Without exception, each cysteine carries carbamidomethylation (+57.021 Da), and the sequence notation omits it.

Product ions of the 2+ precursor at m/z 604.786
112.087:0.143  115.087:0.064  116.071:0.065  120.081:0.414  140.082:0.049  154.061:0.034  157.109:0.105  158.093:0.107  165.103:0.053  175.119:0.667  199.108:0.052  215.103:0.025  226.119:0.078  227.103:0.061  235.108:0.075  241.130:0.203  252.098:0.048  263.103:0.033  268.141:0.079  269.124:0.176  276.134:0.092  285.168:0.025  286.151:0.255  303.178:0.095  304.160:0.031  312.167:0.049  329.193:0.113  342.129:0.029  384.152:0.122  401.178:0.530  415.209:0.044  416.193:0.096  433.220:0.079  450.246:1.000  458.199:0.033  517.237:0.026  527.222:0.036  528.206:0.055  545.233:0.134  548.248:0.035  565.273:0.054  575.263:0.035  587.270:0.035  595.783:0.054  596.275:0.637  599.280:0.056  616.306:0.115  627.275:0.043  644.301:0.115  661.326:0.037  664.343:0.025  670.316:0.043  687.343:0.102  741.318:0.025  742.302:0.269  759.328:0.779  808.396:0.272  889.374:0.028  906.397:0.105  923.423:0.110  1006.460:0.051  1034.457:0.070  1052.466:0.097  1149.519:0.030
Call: REDGSVDFQR
Probability: 0.99
Theoretical neutral mass: 1207.5582 Da | Intensity explained: 84% | Backbone bonds with an ion: 9 of 9
Interpreted peaks:
112.087:0.143[imm(R-NH3)]  115.087:0.064[n/a]  116.071:0.065[n/a]  120.081:0.414[imm(F)]  140.082:0.049[n/a]  154.061:0.034[n/a]  157.109:0.105[y1-H2O]  158.093:0.107[y1-NH3]  165.103:0.053[n/a]  175.119:0.667[y1]  199.108:0.052[n/a]  215.103:0.025[int(VD)]  226.119:0.078[n/a]  227.103:0.061[n/a]  235.108:0.075[int(DF-CO)]  241.130:0.203[n/a]  252.098:0.048[n/a]  263.103:0.033[int(DF)]  268.141:0.079[b2-H2O]  269.124:0.176[b2-NH3]  276.134:0.092[int(FQ)]  285.168:0.025[y2-H2O]  286.151:0.255[b2]  303.178:0.095[y2]  304.160:0.031[n/a]  312.167:0.049[n/a]  329.193:0.113[n/a]  342.129:0.029[n/a]  384.152:0.122[b3-NH3]  401.178:0.530[b3]  415.209:0.044[n/a]  416.193:0.096[n/a]  433.220:0.079[y3-NH3]  450.246:1.000[y3]  458.199:0.033[b4]  517.237:0.026[a5]  527.222:0.036[b5-H2O]  528.206:0.055[b5-NH3]  545.233:0.134[b5]  548.248:0.035[y4-NH3]  565.273:0.054[y4]  575.263:0.035[n/a]  587.270:0.035[n/a]  595.783:0.054[prec-H2O^2]  596.275:0.637[prec-NH3^2]  599.280:0.056[n/a]  616.306:0.115[a6]  627.275:0.043[b6-NH3]  644.301:0.115[b6]  661.326:0.037[n/a]  664.343:0.025[y5]  670.316:0.043[n/a]  687.343:0.102[n/a]  741.318:0.025[b7-H2O]  742.302:0.269[b7-NH3]  759.328:0.779[b7]  808.396:0.272[y7]  889.374:0.028[b8-NH3]  906.397:0.105[b8]  923.423:0.110[y8]  1006.460:0.051[a9]  1034.457:0.070[b9]  1052.466:0.097[y9]  1149.519:0.030[n/a]

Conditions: Recorded for this sample: run type: standard. The spectra were recorded with HCD fragmentation. Origin: chemical peptide synthesis.